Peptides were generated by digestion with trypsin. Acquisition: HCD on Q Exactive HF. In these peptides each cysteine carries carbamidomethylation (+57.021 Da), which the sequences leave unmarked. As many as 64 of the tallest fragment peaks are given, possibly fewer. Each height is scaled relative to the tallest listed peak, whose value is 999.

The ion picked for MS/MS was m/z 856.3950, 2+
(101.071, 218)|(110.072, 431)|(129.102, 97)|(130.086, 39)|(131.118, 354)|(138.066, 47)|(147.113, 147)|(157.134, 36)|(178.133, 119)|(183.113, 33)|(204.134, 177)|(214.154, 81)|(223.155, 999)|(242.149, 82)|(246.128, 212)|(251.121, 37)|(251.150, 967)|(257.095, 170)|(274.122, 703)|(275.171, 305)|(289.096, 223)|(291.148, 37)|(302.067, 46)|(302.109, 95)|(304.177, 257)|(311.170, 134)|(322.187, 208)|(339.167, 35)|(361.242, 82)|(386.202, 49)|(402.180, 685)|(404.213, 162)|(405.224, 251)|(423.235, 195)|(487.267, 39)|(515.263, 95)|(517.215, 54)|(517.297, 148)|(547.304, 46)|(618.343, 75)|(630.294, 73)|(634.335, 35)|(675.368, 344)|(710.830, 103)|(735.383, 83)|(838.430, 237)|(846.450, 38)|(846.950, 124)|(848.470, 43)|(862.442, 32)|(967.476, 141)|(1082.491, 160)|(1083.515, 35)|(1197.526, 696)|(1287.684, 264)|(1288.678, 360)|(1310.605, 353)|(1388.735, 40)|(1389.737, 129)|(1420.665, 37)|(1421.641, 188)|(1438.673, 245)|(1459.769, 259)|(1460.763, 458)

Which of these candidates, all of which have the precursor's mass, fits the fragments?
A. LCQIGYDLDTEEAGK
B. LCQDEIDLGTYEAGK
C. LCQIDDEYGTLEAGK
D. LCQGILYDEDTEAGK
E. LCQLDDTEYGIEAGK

C, i.e. LCQIDDEYGTLEAGK. The counts of b and y ions that match are 10 for A, 10 for B, 17 for C, 8 for D and 14 for E.

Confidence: 0.99
Labelled peaks: 101.071 immonium Q; 129.102 y1-H2O; 130.086 y1-NH3; 147.113 y1; 204.134 y2; 214.154 internal QI-CO; 242.149 internal QI; 246.128 a2; 274.122 b2; 275.171 y3; 289.096 internal CQ; 386.202 y4-H2O; 402.180 b3; 404.213 y4; 487.267 a4; 515.263 b4; 517.297 y5; 618.343 y6; 630.294 b5; 675.368 y7; 710.830 y13-H2O^2+; 838.430 y8; 967.476 y9; 1082.491 y10; 1197.526 y11; 1310.605 y12; 1420.665 y13-H2O; 1421.641 y13-NH3; 1438.673 y13
Probable second peptide in the scan: HIATPNEVLTSGETIK/2 at m/z 855.46, with 251.150 b2; 322.187 b3; 361.242 y3; 423.235 b4; 547.304 y5; 634.335 y6; 735.383 y7; 848.470 y8; 862.442 b8; 1287.684 y12; 1459.769 y14